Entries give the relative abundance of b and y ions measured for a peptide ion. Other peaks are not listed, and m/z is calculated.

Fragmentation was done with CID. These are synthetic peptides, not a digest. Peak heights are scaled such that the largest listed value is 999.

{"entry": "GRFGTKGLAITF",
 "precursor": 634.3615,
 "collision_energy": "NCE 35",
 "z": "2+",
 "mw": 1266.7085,
 "peaks": [[214.130,84,"b2"],[267.134,327,"y2"],[324.185,24,"b6^2+"],[352.696,22,"b7^2+"],[361.198,60,"b3"],[380.218,74,"y3"],[409.238,274,"b8^2+"],[418.220,60,"b4"],[444.756,349,"b9^2+"],[454.266,15,"y9^2+"],[501.298,999,"b10^2+"],[519.267,235,"b5"],[527.800,9,"y10^2+"],[551.822,589,"b11^2+"],[564.339,7,"y5"],[605.851,42,"y11^2+"],[621.361,25,"y6"],[647.362,534,"b6"],[704.384,103,"b7"],[749.456,61,"y7"],[817.468,465,"b8"],[850.503,13,"y8"],[888.505,466,"b9"],[907.525,17,"y9"],[1001.589,596,"b10"],[1054.593,62,"y10"],[1102.637,11,"b11"]]}

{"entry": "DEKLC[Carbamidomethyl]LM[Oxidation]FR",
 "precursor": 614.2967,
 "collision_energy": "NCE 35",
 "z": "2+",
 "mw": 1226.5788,
 "peaks": [[175.119,3,"y1"],[243.632,1,"b4^2+"],[245.077,14,"b2"],[291.657,1,"y4^2+"],[322.187,43,"y2"],[323.647,1,"b5^2+"],[371.672,29,"y5^2+"],[373.172,40,"b3"],[428.214,4,"y6^2+"],[469.223,98,"y3"],[486.256,208,"b4"],[492.262,515,"y7^2+"],[556.783,802,"y8^2+"],[582.307,999,"y4"],[646.286,42,"b5"],[742.337,566,"y5"],[759.371,30,"b6"],[855.422,500,"y6"],[906.406,15,"b7"],[983.516,33,"y7"],[1053.474,14,"b8"]]}

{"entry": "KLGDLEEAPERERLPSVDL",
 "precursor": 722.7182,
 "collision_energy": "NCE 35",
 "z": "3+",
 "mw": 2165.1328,
 "peaks": [[242.186,9,"b2"],[247.129,4,"y2"],[264.163,1,"b5^2+"],[299.208,3,"b3"],[346.197,1,"y3"],[393.206,1,"b7^2+"],[400.237,1,"y7^2+"],[414.235,34,"b4"],[433.229,1,"y4"],[477.251,10,"b9^2+"],[527.319,8,"b5"],[530.282,16,"y5"],[541.772,1,"b10^2+"],[542.809,44,"y9^2+"],[607.330,8,"y10^2+"],[619.822,4,"b11^2+"],[643.366,13,"y6"],[655.857,15,"y11^2+"],[656.361,38,"b6"],[691.375,398,"y12^2+"],[755.897,111,"y13^2+"],[762.394,13,"b13^2+"],[785.404,82,"b7"],[799.467,18,"y7"],[818.936,10,"b14^2+"],[820.418,114,"y14^2+"],[856.441,10,"b8"],[867.463,1,"b15^2+"],[876.960,416,"y15^2+"],[910.979,5,"b16^2+"],[928.510,9,"y8"],[934.473,72,"y16^2+"],[953.494,7,"b9"],[960.513,12,"b17^2+"],[962.984,999,"y17^2+"],[1018.026,22,"b18^2+"],[1019.526,959,"y18^2+"],[1082.536,9,"b10"],[1084.611,8,"y9"],[1213.654,1,"y10"],[1310.706,1,"y11"],[1367.680,1,"b12"],[1381.743,1,"y12"],[1510.786,1,"y13"]]}

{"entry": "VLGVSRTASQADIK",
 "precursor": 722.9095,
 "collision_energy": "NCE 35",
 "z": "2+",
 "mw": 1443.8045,
 "peaks": [[213.160,16,"b2"],[260.197,199,"y2"],[270.181,25,"b3"],[357.219,21,"b7^2+"],[366.698,4,"y7^2+"],[369.250,15,"b4"],[375.224,30,"y3"],[417.222,9,"y8^2+"],[436.253,8,"b9^2+"],[446.261,41,"y4"],[456.282,3,"b5"],[495.272,9,"y9^2+"],[500.283,8,"b10^2+"],[538.788,22,"y10^2+"],[574.320,33,"y5"],[588.323,15,"y11^2+"],[593.315,125,"b12^2+"],[612.383,54,"b6"],[616.833,100,"y12^2+"],[649.857,35,"b13^2+"],[661.352,49,"y6"],[673.375,35,"y13^2+"],[713.430,537,"b7"],[732.389,7,"y7"],[784.468,67,"b8"],[833.436,41,"y8"],[871.500,45,"b9"],[989.537,7,"y9"],[999.558,80,"b10"],[1070.595,75,"b11"],[1076.569,37,"y10"],[1175.638,7,"y11"],[1185.622,999,"b12"],[1232.659,39,"y12"],[1298.706,229,"b13"]]}

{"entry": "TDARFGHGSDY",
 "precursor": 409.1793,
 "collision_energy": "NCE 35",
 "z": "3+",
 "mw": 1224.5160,
 "peaks": [[182.081,163,"y1"],[217.082,65,"b2"],[222.614,6,"b4^2+"],[288.119,4,"b3"],[296.148,5,"b5^2+"],[297.108,20,"y2"],[318.125,10,"y6^2+"],[384.140,6,"y3"],[393.188,25,"b7^2+"],[421.699,12,"b8^2+"],[441.162,4,"y4"],[444.220,5,"b4"],[465.215,54,"b9^2+"],[469.709,11,"y8^2+"],[505.228,496,"y9^2+"],[522.728,999,"b10^2+"],[562.741,125,"y10^2+"],[578.221,2,"y5"],[591.289,2,"b5"],[635.242,11,"y6"],[648.310,2,"b6"],[782.310,1,"y7"],[785.369,1,"b7"],[929.422,1,"b9"]]}

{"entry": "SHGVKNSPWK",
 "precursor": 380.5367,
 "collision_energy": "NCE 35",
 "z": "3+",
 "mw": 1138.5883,
 "peaks": [[113.053,1,"b2^2+"],[147.113,37,"y1"],[167.100,18,"y2^2+"],[191.098,4,"b4^2+"],[215.626,14,"y3^2+"],[225.098,329,"b2"],[255.145,13,"b5^2+"],[259.142,21,"y4^2+"],[282.120,83,"b3"],[312.167,64,"b6^2+"],[316.164,30,"y5^2+"],[333.192,45,"y2"],[355.683,67,"b7^2+"],[381.188,2,"b4"],[404.209,20,"b8^2+"],[430.245,228,"y3"],[458.256,999,"y8^2+"],[497.249,62,"b9^2+"],[509.283,80,"b5"],[517.277,144,"y4"],[526.785,67,"y9^2+"],[623.326,8,"b6"],[631.320,120,"y5"],[710.358,9,"b7"],[759.415,18,"y6"],[807.411,1,"b8"],[915.505,1,"y8"]]}

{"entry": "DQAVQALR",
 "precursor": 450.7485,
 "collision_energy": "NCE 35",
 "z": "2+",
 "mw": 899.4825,
 "peaks": [[175.119,104,"y1"],[244.093,498,"b2"],[244.153,498,"y4^2+"],[288.203,104,"y2"],[293.687,4,"y5^2+"],[315.130,323,"b3"],[329.206,1,"y6^2+"],[359.240,157,"y3"],[393.235,24,"y7^2+"],[414.198,369,"b4"],[487.299,646,"y4"],[542.257,53,"b5"],[586.367,424,"y5"],[613.294,58,"b6"],[657.404,999,"y6"],[726.378,105,"b7"]]}

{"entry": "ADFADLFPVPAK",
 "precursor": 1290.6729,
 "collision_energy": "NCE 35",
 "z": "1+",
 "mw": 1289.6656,
 "peaks": [[414.271,7,"y4"],[511.324,544,"y5"],[520.204,39,"b5"],[633.288,129,"b6"],[658.392,205,"y6"],[771.476,395,"y7"],[780.356,344,"b7"],[877.409,57,"b8"],[886.503,106,"y8"],[957.540,34,"y9"],[976.477,226,"b9"],[1073.530,12,"b10"],[1104.609,999,"y10"],[1144.567,47,"b11"],[1219.636,2,"y11"]]}

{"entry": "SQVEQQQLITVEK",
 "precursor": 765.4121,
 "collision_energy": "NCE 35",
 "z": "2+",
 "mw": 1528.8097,
 "peaks": [[216.098,20,"b2"],[276.155,191,"y2"],[315.166,93,"b3"],[375.224,149,"y3"],[444.209,74,"b4"],[476.271,999,"y4"],[572.267,51,"b5"],[589.356,291,"y5"],[608.333,28,"y10^2+"],[657.867,185,"y11^2+"],[700.326,94,"b6"],[702.440,165,"y6"],[828.385,90,"b7"],[830.498,179,"y7"],[941.469,193,"b8"],[958.557,201,"y8"],[1054.553,735,"b9"],[1086.615,236,"y9"],[1155.600,171,"b10"],[1215.658,322,"y10"],[1254.669,198,"b11"],[1314.726,209,"y11"],[1383.711,100,"b12"],[1442.785,1,"y12"]]}

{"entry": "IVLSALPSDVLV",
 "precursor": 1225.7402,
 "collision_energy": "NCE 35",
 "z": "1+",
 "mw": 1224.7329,
 "peaks": [[413.276,11,"b4"],[445.266,4,"y4"],[484.313,94,"b5"],[597.397,157,"b6"],[629.350,999,"y6"],[694.450,10,"b7"],[742.435,161,"y7"],[781.482,26,"b8"],[813.472,23,"y8"],[896.509,103,"b9"],[900.504,57,"y9"],[995.577,826,"b10"],[1013.588,276,"y10"],[1108.661,757,"b11"]]}

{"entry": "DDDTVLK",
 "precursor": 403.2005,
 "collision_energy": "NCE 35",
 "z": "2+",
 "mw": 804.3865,
 "peaks": [[147.113,272,"y1"],[231.061,367,"b2"],[260.197,297,"y2"],[288.174,27,"y5^2+"],[345.687,221,"y6^2+"],[346.088,221,"b3"],[359.265,153,"y3"],[447.136,62,"b4"],[460.313,288,"y4"],[546.204,102,"b5"],[575.340,999,"y5"],[659.288,187,"b6"],[690.367,142,"y6"]]}